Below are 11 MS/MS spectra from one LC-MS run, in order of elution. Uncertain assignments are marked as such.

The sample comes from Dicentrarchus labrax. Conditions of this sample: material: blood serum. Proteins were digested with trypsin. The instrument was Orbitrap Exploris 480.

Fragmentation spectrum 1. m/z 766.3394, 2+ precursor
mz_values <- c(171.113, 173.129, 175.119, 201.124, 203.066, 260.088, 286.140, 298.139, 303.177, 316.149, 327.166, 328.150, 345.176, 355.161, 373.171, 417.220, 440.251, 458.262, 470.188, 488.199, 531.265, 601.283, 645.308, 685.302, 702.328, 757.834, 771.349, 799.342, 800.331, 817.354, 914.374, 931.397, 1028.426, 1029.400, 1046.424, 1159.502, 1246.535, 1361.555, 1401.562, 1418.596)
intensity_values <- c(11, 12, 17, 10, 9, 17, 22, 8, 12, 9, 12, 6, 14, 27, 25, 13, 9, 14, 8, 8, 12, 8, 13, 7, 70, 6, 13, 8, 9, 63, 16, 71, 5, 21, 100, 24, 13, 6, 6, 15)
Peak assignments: y1 (175.119), y2 (303.177), y3 (417.220), y4 (531.265), y5 (645.308), y6 (702.328), y7 (817.354), y8 (931.397), y9 (1046.424), y10 (1159.502), y11 (1246.535), y13 (1418.596), b2 (171.113), b3 (286.140), b4 (373.171), b6 (601.283), y6-NH3 (685.302), y7-NH3 (800.331), y8-NH3 (914.374), y9-NH3 (1029.400), y13-NH3 (1401.562), b4-H2O (355.161), a4 (345.176), prec-NH3++ (757.834), internal SL-CO (173.129), internal SL (201.124), internal DS (203.066), internal GDS (260.088), internal DSL-H2O (298.139), internal DSL (316.149)
Possible sequences: {"IGDSLDNN[Deamidated]GNNNQR": "secure, 99%"}
Elemental formula: C58H94N22O27 | Calculated mass: 1530.6659 Da | Neutral mass: 1530.664 Da

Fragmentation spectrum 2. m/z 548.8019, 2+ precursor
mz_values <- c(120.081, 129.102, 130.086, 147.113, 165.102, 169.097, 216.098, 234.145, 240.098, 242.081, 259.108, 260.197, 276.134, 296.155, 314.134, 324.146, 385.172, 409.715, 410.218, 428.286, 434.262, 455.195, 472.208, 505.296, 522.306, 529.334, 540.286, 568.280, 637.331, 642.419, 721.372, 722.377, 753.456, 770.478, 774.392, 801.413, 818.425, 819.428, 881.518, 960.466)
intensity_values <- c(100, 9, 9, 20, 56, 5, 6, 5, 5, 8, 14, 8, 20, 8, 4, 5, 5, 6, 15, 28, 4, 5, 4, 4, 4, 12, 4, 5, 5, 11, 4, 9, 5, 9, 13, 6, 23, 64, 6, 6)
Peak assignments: y1 (147.113), y2 (260.197), y4 (428.286), y5 (529.334), y6 (642.419), y7 (770.478), b2 (216.098), y1-H2O (129.102), y1-NH3 (130.086), y7-NH3 (753.456), prec-NH3++ (540.286)
Possible sequences: {"NTQ[Ammonia-loss]QLTPAIK": "favoured, 65%"}
Neutral mass: 1095.589 Da

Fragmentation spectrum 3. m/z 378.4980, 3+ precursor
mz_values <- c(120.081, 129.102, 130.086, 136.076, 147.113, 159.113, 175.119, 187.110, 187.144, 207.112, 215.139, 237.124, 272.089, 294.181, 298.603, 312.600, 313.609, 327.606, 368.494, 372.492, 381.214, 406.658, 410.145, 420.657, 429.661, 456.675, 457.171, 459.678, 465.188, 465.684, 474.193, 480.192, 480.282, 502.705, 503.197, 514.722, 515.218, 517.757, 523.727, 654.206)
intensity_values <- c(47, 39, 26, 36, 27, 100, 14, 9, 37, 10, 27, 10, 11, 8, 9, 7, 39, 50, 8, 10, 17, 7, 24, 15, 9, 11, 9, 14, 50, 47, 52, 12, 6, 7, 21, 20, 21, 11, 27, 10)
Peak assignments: y1 (147.113), y2 (294.181), y3 (381.214), y4 (480.282), y8++ (474.193), y9++ (523.727), b2 (187.110), b6 (654.206), y1-H2O (129.102), y1-NH3 (130.086), y8-H2O++ (465.188), y8-NH3++ (465.684), y9-H2O++ (514.722), y9-NH3++ (515.218), a2 (159.113), prec-H2O+++ (372.492), imm F (120.081)
Possible sequences: {"SVNEGEVSFK and a calcium ion in place of two protons (+37.947 Da), position not fixed by the fragments": "probable, 90%"}
Neutral mass: 1132.472 Da

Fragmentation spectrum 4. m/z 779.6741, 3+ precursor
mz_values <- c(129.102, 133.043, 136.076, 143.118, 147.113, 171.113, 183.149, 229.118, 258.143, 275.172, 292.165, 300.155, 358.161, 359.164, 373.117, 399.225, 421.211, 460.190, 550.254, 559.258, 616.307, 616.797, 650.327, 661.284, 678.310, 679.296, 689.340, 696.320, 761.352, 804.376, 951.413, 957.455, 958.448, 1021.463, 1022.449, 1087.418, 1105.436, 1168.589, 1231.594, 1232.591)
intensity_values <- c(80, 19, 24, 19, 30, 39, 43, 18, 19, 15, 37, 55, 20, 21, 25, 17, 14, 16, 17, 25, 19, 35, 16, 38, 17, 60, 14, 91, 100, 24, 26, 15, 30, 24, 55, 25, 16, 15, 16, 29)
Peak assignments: y1 (147.113), y2 (275.172), y6 (689.340), y7 (804.376), y8 (951.413), y9 (1022.449), y11 (1232.591), y11++ (616.797), b2 (171.113), b3 (300.155), b4 (399.225), b5 (559.258), b10 (1105.436), y1-H2O (129.102), y2-NH3 (258.143), y9-CH4SO (958.448), y11-CH4SO (1168.589), b10-H2O (1087.418), a2 (143.118), internal C[Carbamidomethyl]PD (373.117), internal AEVC[Carbamidomethyl] (460.190), imm C(cam) (133.043)
Possible sequences: {"VAEVC[Carbamidomethyl]PDC[Carbamidomethyl]SSPIAM[Oxidation]DN[Deamidated]AEVQK": "probable, 90%"}
Elemental formula: C94H153N25O38S3 | Calculated mass: 2335.9970 Da | Neutral mass: 2336.000 Da

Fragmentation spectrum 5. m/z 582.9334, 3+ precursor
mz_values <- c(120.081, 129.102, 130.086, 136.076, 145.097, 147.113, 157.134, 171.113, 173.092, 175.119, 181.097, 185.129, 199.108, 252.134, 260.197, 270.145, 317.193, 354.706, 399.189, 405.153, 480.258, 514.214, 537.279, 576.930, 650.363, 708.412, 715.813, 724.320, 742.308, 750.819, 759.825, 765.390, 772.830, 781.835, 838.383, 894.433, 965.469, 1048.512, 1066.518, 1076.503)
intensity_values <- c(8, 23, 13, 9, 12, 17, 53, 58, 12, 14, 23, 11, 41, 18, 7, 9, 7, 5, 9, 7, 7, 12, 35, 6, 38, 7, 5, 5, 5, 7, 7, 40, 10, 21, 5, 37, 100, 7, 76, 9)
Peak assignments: y1 (147.113), y2 (260.197), y5++ (354.706), y11++ (724.320), y12++ (781.835), y13++ (838.383), b2 (185.129), y1-H2O (129.102), y1-NH3 (130.086), y11-NH3++ (715.813), y12-H2O++ (772.830), a2 (157.134), prec-H2O+++ (576.930), imm Y (136.076)
Possible sequences: {"ALDQLDDTEYRELK with a calcium ion in place of two protons (+37.947 Da); the site is not settled": "uncertain, 40%"}
Neutral mass: 1745.778 Da

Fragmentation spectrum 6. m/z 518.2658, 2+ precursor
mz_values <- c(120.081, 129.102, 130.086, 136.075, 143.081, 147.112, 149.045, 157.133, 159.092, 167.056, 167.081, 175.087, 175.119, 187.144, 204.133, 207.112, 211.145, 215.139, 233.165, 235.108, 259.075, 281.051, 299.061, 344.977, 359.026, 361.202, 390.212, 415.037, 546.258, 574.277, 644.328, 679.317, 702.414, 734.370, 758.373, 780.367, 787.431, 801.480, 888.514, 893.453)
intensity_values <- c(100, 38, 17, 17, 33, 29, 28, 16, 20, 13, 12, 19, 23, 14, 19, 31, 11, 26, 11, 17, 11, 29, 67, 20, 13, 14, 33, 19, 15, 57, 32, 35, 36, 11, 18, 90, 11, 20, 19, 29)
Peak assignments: y1 (147.112), y2 (204.133), y3 (390.212), y5 (679.317), y6 (780.367), y7 (893.453), b2 (143.081), y1-H2O (129.102), y1-NH3 (130.086), y4-H2O (574.277), imm W (159.092)
Possible sequences: {"AAITSW[Oxidation]WGK": "favoured, 70%"}
Neutral mass: 1034.517 Da

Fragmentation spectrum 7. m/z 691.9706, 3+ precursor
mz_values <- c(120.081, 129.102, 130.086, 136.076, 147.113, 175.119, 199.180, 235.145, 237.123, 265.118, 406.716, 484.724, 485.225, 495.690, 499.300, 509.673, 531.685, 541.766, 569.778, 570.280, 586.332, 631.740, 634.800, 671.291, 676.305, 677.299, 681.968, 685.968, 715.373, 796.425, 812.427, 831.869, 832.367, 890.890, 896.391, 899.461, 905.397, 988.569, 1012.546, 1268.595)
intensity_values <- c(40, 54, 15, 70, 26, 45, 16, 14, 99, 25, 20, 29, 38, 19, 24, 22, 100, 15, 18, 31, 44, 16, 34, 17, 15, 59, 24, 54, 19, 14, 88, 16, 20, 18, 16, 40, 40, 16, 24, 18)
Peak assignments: y1 (175.119), y4 (499.300), y5 (586.332), y6 (715.373), y7 (812.427), y7++ (406.716), y8 (899.461), y9 (1012.546), y14++ (831.869), y15++ (905.397), b2 (265.118), b8++ (531.685), b10++ (631.740), y15-H2O++ (896.391), a2 (237.123), prec-H2O+++ (685.968), imm F (120.081), imm Y (136.076), y14++ isotope (832.367)
Possible sequences: {"TYFSHWSDLSPESPQVR with a calcium ion in place of two protons (+37.947 Da); the site is not settled": "probable, 90%"}
Neutral mass: 2072.890 Da

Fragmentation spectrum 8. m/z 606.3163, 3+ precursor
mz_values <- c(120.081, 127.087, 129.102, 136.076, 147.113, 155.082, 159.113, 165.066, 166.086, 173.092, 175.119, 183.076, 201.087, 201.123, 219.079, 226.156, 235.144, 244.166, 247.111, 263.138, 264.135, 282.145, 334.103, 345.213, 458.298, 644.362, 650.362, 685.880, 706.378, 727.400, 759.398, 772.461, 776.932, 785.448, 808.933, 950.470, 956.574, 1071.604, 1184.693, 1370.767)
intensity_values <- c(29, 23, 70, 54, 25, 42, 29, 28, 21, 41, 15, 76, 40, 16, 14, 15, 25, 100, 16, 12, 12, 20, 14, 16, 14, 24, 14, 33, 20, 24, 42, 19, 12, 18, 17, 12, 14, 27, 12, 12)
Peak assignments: y1 (147.113), y2 (244.166), y3 (345.213), y4 (458.298), y6 (644.362), y7 (772.461), y9 (956.574), y10 (1071.604), y11 (1184.693), y12++ (650.362), y13++ (685.880), y14++ (759.398), y15++ (808.933), b2 (201.087), y1-H2O (129.102), y2-H2O (226.156), y14-CH4SO++ (727.400), y15-CH4SO++ (776.932), b2-H2O (183.076), b3-H2O (282.145), a2 (173.092), internal M[Oxidation]A (219.079), internal VM[Oxidation] (247.111)
Possible sequences: {"[Acetyl]-ASVM[Oxidation]ADIDALKADITPK": "probable, 85%"}
Elemental formula: C78H133N19O28S | Calculated mass: 1815.9288 Da | Neutral mass: 1815.927 Da

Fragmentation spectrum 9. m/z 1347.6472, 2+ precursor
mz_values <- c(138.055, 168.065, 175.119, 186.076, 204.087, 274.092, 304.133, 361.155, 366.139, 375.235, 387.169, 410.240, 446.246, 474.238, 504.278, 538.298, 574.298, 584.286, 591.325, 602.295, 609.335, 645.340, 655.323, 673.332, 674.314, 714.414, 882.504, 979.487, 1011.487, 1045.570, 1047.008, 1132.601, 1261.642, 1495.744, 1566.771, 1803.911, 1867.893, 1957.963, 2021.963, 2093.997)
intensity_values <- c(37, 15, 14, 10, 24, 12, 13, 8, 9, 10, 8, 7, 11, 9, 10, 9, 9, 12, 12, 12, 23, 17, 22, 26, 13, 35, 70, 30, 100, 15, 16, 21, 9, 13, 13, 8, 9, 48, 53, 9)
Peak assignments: y1 (175.119), y3 (375.235), y4 (504.278), y6 (714.414), y8 (882.504), y9 (1045.570), y10 (1132.601), y11 (1261.642), y17 (1867.893), y19 (2021.963), y19++ (1011.487), y20++ (1047.008), b3 (304.133), b4 (361.155), b5 (474.238), b7 (602.295), b8 (673.332), b5-CH4SO (410.240), b7-CH4SO (538.298), b7-H2O (584.286), b8-CH4SO (609.335), b8-H2O (655.323), a5 (446.246), a7 (574.298), a8 (645.340)
Possible sequences: {"M[Oxidation]GVGLGAAPGPGM[Dioxidation]AFAESYPAPIETVR": "probable, 85%"}
Elemental formula: C118H184N30O38S2 | Calculated mass: 2693.2829 Da | Neutral mass: 2693.280 Da

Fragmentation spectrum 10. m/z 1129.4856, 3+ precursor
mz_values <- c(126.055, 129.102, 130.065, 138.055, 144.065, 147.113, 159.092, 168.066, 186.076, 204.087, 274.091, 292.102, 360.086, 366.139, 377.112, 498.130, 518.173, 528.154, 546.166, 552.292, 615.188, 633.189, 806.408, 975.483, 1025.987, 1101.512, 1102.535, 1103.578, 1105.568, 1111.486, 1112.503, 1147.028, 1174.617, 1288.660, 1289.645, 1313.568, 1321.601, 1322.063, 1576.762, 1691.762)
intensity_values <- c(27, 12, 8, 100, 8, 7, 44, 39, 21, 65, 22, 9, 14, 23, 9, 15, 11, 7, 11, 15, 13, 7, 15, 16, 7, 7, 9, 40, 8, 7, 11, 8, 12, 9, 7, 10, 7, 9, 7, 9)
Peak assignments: y1 (147.113), y6 (806.408), y9 (1103.578), y9++ (552.292), y10 (1174.617), y11 (1288.660), y13 (1576.762), y14 (1691.762), y21++ (1147.028), b3 (360.086), b4 (546.166), y1-H2O (129.102), b4-H2O (528.154), b5-H2O (615.188), a4 (518.173), imm W (159.092)
Possible sequences: {"C[Pyro-carbamidomethyl]DTWSINSM[Oxidation]GADGTTVDC[Carbamidomethyl]QNAPTVEEC[Carbamidomethyl]LKK": "uncertain, 40%"}
Neutral mass: 3385.435 Da

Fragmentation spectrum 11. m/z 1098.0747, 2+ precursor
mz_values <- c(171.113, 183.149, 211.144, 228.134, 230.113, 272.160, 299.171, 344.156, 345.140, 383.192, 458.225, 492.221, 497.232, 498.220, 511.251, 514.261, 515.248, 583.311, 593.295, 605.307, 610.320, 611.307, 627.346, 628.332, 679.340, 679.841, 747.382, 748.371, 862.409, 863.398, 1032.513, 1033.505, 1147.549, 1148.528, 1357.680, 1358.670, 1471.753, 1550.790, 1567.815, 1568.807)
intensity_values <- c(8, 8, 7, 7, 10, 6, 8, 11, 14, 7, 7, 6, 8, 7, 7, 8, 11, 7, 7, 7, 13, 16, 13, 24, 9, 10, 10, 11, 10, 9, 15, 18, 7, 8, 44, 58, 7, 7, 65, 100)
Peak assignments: y4 (492.221), y5 (605.307), y7 (747.382), y8 (862.409), y10 (1032.513), y11 (1147.549), y13 (1357.680), y13++ (679.340), y15 (1567.815), b2 (171.113), b3 (272.160), b5 (515.248), b6 (628.332), y15-NH3 (1550.790), b4-H2O (383.192), b5-H2O (497.232), b5-NH3 (498.220), b6-H2O (610.320), b6-NH3 (611.307), internal LP-CO (183.149), internal LP (211.144), internal NL (228.134), internal TQ[Deamidated]N (345.140), internal TQ[Deamidated]NL (458.225), y13++ isotope (679.841), y15 isotope (1568.807)
Possible sequences: {"AVTQ[Deamidated]NLPLPLDGIDAALC[Carbamidomethyl]NAK": "favoured, 80%", "AVTQN[Deamidated]LPLPLDGIDAALC[Carbamidomethyl]NAK": "outside chance, 15%"}
The fragments leave the site open.
Neutral mass: 2194.135 Da